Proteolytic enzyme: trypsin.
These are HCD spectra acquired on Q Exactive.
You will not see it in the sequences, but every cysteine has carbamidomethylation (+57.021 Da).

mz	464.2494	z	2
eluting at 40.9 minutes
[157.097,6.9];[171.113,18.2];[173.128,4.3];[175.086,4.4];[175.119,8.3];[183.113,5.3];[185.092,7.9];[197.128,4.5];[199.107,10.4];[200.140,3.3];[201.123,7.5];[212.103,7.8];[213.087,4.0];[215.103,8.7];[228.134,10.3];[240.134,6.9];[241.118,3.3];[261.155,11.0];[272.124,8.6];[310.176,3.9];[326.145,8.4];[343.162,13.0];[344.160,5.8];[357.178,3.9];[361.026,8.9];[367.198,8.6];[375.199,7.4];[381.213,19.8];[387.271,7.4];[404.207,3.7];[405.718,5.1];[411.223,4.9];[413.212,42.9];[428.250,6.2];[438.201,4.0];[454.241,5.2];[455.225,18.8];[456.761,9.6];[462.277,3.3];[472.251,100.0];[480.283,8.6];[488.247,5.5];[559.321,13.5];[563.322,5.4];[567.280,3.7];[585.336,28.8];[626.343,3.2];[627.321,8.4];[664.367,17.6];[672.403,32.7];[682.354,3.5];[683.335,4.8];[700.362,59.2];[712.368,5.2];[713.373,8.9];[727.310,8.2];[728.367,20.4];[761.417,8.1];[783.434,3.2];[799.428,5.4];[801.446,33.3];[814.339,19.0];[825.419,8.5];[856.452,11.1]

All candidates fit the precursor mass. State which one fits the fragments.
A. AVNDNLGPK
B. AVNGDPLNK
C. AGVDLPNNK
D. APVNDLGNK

C, sequence AGVDLPNNK. Matches among the b and y ions: 3 for A, 3 for B, 9 for C and 2 for D.

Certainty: confident
Explained peaks:
ion	m/z
y4	472.251
y6	700.362
y5	585.336
y4-NH3	455.225
b4	343.162
y8	856.452
y2	261.155
b3	228.134
internal GVD	272.124
internal PNN	326.145
y3	375.199
y7	799.428
y4-H2O	454.241
y6-NH3	683.335
y6-H2O	682.354
a3	200.140